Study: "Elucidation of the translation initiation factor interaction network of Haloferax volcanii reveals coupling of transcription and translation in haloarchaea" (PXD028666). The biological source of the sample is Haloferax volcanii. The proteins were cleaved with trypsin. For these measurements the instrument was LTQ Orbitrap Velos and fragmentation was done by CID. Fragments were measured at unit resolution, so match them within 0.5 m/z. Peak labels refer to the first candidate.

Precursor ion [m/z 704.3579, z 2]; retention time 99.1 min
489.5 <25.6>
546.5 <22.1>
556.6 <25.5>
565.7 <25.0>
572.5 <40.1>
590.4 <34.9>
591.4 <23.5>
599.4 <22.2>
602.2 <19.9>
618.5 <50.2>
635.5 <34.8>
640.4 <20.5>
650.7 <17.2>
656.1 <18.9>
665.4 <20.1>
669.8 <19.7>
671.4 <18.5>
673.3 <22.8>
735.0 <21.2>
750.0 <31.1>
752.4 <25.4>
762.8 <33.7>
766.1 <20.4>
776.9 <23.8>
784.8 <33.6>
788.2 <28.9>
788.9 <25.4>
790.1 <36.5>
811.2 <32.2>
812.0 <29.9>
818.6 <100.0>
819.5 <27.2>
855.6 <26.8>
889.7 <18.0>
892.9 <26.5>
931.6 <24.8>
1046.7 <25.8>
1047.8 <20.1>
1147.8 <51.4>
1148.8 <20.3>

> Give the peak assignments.
489.5: y4
618.5: y5
818.6: y7
931.6: y8
1046.7: y9
1147.8: y10
590.4: b5
572.5: b5-H2O
819.5: y7 iso1
1148.8: y10 iso1

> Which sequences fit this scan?
LFTDLLSEQADR
Confidence: secure, 99%

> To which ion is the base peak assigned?
Ion y7 is the peak at m/z 818.6: the last 7 residues (LSEQADR), charge 1+.

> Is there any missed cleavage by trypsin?
Zero.

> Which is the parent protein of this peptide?
NAD(P)/FAD-dependent oxidoreductase (JK351_10795, A0A8T5C2T5), residues 62 to 73; it is shared, with other genes numbering 2.